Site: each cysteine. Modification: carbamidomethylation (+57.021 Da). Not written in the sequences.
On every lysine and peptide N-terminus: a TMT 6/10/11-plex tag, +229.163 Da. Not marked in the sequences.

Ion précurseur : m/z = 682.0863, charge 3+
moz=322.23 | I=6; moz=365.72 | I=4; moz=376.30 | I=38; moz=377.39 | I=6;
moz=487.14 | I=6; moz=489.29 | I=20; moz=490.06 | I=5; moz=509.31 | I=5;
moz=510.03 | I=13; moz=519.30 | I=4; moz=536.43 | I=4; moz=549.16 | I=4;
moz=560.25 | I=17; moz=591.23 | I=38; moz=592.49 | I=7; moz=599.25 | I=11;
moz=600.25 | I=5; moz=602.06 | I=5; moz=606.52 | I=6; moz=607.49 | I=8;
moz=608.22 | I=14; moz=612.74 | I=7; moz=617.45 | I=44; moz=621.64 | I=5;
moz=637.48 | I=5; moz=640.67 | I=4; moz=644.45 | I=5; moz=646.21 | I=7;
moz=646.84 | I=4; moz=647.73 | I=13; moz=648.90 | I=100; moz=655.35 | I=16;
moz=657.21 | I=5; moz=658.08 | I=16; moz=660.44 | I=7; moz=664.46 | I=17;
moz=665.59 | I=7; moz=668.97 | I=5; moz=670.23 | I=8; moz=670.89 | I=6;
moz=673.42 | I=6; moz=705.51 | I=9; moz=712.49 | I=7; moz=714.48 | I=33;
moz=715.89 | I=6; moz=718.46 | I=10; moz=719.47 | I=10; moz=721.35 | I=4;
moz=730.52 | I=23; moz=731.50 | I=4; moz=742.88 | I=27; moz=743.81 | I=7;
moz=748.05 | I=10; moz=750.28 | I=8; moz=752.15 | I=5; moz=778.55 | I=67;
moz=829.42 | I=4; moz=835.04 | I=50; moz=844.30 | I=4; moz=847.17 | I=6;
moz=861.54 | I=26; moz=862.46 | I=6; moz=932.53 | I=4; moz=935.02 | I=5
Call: GTVGVSVVEGTVLGALK - 99%
Formula: C86[13C]8H164N20[15N]2O27 | Calculated mass: 2043.2345 Da | Share of listed intensity explained: 53%
Assignments: 648.90 [b12-H2O(2+) or y11-H2O(2+)], 778.55 [b15(2+)], 835.04 [b16(2+)], 617.45 [y4], 376.30 [y1], 714.48 [b13(2+)], 742.88 [b14(2+)], 730.52 [y5], 489.29 [y2], 658.08 [y11(2+) or b12(2+)], 608.22 [b11(2+) or y10(2+)], 705.51 [b13-H2O(2+)], 377.39 [y1 iso1], 731.50 [y5 iso1]

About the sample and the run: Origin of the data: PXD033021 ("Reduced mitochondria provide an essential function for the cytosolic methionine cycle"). Sample source (organism): Paratrimastix pyriformis. The protease here was trypsin. MS2 spectra: CID, acquired on Orbitrap Fusion. Fragment m/z values are accurate only to about 0.5.